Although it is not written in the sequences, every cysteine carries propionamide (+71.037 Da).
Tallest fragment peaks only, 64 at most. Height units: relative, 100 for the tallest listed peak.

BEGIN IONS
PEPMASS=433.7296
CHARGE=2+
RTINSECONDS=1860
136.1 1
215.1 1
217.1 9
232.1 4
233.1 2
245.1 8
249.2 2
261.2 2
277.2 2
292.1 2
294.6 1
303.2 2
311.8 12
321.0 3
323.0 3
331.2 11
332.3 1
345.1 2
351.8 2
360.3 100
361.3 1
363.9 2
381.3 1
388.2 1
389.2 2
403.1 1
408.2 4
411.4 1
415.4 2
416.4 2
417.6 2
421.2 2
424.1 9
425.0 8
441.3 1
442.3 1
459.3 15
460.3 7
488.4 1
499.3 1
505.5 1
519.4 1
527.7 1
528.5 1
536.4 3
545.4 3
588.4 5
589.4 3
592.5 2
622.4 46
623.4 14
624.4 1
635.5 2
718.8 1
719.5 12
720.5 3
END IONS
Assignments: 360.3 = y6++, 622.4 = y5, 459.3 = y4, 623.4 = y5 iso1, 719.5 = y6, 311.8 = y5++, 331.2 = y3, 217.1 = a2, 245.1 = b2, 232.1 = y2, 408.2 = b3, 720.5 = y6 iso1, 536.4 = b4
Best match: FPYQVGR
Confidence: 98%
Alternatives: none
Modifications: none | Calculated monoisotopic mass: 865.4446 Da | Mass error: +0.0 ppm | Intensity explained: 72% | Bonds covered: 5 of 6 | Observed mass: 865.445 Da | Stretches of unproven order: G6-R7

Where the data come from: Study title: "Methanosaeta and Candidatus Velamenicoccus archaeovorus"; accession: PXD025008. Experimental condition: run type: fraction series; organism: Methanosaeta and Candidatus Velamenicoccus archaeovorus (enrichment culture); material: cells; medium: methanogenic medium with limonene as carbon source; extract: 10 000 S pellet (10kS cells); fraction: gel slice 10. The proteins had been digested by trypsin. The spectra come from LTQ Orbitrap Velos, and fragmentation was by CID. Fragment m/z values are accurate only to about 0.5.